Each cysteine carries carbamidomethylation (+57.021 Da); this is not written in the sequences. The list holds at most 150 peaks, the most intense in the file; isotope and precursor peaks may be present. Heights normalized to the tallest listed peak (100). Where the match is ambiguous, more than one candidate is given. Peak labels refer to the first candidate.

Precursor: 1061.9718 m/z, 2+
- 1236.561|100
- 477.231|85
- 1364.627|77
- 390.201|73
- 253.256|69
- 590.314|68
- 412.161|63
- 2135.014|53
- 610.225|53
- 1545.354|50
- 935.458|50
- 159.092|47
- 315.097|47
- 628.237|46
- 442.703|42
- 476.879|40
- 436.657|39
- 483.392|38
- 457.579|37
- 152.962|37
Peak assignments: {"390.201": "y4", "477.231": "y5", "590.314": "y6", "935.458": "y9", "1236.561": "y11", "1364.627": "y12", "412.161": "b4-H2O", "628.237": "b6-H2O", "159.092": "immonium W"}
Best candidate: EGGWDTIQDWMDVLSGGEK
Confidence in the match: probable, 90%
Could also be: none in contention
Modified residues: none
Chemical formula: C92H135N23O33S
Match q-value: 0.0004
Taxon: Nematostella vectensis
Observed mass: 2121.929 Da
Order taken from the database: E1-I7, D9-W10, M11-V13, G16-K19

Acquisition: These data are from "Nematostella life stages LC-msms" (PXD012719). Origin (species): Nematostella vectensis. Digestion protease: trypsin. Tandem mass spectra were obtained on Q Exactive. Processing: isotope clusters collapsed and converted to charge 1; other peaks left as measured.